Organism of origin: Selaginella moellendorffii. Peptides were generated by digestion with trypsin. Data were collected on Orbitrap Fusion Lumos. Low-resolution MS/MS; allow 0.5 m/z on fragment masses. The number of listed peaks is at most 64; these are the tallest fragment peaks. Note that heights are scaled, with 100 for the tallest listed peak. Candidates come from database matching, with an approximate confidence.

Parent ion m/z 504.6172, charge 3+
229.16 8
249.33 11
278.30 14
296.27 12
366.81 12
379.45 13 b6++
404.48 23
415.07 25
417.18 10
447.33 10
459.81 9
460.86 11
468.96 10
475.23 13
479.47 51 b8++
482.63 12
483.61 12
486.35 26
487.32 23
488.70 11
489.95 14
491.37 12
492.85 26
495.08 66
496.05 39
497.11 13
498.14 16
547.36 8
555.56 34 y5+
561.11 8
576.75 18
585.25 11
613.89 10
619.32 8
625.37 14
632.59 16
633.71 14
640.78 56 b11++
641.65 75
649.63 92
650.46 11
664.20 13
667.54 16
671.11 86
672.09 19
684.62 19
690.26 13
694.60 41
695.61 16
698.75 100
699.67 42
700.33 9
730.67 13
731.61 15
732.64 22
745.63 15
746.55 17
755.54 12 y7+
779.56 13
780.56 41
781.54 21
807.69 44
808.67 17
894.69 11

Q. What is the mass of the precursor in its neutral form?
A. 1510.830 Da, found by subtracting 1.00728 from the m/z and multiplying the difference by 3.

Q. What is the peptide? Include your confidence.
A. {"RFPENLAEPLLGR": "90%"}

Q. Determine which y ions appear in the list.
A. y5 and y7.

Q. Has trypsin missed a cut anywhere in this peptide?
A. After R1; 1 in total.

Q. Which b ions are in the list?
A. b6, b8 and b11.